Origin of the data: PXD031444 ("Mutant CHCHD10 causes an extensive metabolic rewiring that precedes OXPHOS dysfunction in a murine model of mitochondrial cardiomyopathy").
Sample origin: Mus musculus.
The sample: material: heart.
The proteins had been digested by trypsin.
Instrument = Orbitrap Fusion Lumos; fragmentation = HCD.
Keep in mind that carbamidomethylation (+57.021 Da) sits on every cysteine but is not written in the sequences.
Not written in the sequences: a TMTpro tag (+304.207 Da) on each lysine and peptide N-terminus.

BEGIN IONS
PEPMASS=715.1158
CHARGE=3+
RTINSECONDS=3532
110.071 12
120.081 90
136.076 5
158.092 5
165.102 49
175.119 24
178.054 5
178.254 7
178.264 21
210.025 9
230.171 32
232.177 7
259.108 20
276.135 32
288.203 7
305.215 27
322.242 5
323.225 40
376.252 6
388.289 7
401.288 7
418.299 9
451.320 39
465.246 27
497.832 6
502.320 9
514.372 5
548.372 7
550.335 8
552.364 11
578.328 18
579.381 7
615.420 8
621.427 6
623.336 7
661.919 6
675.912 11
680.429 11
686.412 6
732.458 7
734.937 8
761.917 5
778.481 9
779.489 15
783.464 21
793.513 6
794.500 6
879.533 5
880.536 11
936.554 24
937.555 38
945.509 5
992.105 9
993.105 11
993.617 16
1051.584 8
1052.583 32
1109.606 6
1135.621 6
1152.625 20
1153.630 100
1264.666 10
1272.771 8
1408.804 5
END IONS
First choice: LKGSINELTQK
Assignment confidence: high
Alternative assignments: none found
Mods: only the fixed ones; Error: +2.9 ppm; Matched intensity: 12%; Bond coverage: 6 of 10; Organism: Mus musculus
Peak identities: [(305.22, "tag ion"), (418.30, "b1"), (451.32, "y1"), (497.83, "b4 2+"), (579.38, "y2"), (675.91, "b7 2+"), (680.43, "y3"), (732.46, "b8 2+"), (793.51, "y4")]